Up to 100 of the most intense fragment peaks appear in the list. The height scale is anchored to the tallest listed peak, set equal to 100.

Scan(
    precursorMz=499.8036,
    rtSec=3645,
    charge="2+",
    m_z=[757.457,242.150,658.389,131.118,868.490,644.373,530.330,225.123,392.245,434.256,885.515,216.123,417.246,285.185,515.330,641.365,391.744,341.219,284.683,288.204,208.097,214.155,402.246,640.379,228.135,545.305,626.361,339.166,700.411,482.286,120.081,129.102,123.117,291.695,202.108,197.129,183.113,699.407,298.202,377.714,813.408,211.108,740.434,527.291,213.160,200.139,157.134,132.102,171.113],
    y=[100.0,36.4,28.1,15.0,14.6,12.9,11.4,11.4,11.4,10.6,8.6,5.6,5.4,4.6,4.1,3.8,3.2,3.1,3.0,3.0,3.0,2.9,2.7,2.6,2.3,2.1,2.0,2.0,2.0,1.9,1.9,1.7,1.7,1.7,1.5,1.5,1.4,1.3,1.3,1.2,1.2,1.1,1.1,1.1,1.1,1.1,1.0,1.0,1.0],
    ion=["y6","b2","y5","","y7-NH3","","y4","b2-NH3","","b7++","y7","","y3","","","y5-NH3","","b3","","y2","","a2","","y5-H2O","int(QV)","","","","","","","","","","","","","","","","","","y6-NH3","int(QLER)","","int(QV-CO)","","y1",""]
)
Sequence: LQVQLERI
Certainty: secure
Modifications: none
Molecular formula: C44H79N13O13
Monoisotopic mass: 997.5920 Da
Share of listed intensity explained: 72%
Backbone bonds with an ion: 7 of 7
From protein: Rab GTPase-binding effector protein 1 (RABEP1, Q15276)
Neutral mass: 997.593 Da

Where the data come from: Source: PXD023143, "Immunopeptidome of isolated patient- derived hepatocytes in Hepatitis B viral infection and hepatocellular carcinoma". Species of origin: Homo sapiens. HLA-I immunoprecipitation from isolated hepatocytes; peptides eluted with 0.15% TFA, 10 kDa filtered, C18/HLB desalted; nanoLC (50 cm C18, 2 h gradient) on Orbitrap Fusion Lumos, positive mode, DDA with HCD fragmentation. The sample: extract: HLA-I bound peptides (immunoprecipitation). The peptides were measured without protease digestion. Data were collected with HCD fragmentation on Orbitrap Fusion Lumos.